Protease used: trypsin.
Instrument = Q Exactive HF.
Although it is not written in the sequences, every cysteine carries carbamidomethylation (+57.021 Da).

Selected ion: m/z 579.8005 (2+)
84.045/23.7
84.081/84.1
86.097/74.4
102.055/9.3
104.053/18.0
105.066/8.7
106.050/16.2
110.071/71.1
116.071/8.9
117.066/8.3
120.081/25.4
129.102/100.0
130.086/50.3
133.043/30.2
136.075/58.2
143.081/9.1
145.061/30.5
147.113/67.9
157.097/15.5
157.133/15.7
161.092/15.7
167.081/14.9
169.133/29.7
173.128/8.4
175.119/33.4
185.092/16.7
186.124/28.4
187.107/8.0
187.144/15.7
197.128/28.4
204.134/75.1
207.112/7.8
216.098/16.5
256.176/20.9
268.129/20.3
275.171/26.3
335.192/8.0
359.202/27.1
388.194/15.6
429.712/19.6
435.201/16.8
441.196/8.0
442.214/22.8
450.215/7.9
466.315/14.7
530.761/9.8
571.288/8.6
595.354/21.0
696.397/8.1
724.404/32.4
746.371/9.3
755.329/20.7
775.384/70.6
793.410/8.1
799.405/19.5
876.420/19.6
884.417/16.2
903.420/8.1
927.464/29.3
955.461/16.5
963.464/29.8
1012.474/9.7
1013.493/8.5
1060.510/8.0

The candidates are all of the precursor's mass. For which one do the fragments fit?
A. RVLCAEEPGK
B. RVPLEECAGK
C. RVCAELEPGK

Select B (RVPLEECAGK). Series b and y, matched ions: 7 for A, 12 for B and 7 for C.

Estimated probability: 0.99
Matched peaks: y1 = 147.113, y2 = 204.134, y3 = 275.171, y4 = 435.201, y8 = 903.420, b2 = 256.176, b4 = 466.315, b5 = 595.354, b6 = 724.404, b7 = 884.417, b8 = 955.461, b9 = 1012.474, y1-H2O = 129.102, y1-NH3 = 130.086, y2-H2O = 186.124, y2-NH3 = 187.107, a6 = 696.397, a8 = 927.464, p-NH3++ = 571.288, imm(E-H2O) = 84.045, imm(K-NH3) = 84.081, imm(L/I) = 86.097, imm(E) = 102.055, imm(C(cam)) = 133.043